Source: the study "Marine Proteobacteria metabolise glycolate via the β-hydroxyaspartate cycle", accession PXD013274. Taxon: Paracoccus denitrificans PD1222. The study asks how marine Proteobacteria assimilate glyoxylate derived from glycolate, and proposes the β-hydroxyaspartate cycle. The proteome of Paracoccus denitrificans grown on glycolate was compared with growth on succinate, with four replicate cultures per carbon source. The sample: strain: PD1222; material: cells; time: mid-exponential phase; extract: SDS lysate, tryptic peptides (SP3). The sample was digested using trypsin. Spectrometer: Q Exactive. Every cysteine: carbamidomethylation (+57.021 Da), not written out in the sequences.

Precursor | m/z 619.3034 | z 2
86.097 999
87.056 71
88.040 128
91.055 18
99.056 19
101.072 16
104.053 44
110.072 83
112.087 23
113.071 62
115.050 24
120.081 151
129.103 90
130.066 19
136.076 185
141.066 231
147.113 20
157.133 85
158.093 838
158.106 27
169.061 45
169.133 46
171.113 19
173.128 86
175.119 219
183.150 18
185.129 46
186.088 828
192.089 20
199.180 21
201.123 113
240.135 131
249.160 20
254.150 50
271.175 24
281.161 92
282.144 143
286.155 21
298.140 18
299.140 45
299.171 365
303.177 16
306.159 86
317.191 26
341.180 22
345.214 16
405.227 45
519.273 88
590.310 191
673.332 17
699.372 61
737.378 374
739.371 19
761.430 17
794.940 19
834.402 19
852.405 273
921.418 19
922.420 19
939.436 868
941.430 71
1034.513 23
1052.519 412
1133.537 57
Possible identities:
  NALSDFANVMR (prob. 99%)
PTMs: none
Calculated mass: 1236.5921 Da
Mass error: +0.1 ppm
Matched intensity: 81%
Cleavages seen: 9 of 10
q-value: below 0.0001
Taxon: Paracoccus denitrificans
Observed mass: 1236.592 Da
Residues whose order the peaks leave open: N1-A2
What each peak is: imm(L/I) at 86.097; a1 at 87.056; imm(D) at 88.040; imm(M) at 104.053; imm(R-NH3) at 112.087; imm(F) at 120.081; internal-AL-CO at 157.133; a2 at 158.093; b2-NH3 at 169.061; internal-LS-CO at 173.128; y1 at 175.119; internal-AL at 185.129; b2 at 186.088; internal-LS at 201.123; a3 at 271.175; b3-H2O at 281.161; b3-NH3 at 282.144; b3 at 299.171; y2 at 306.159; y3 at 405.227; y4 at 519.273; y5 at 590.310; y6 at 737.378; y7 at 852.405; y8-H2O at 921.418; y8-H2O M+1 at 922.420; y8 at 939.436; y9-H2O at 1034.513; y9 at 1052.519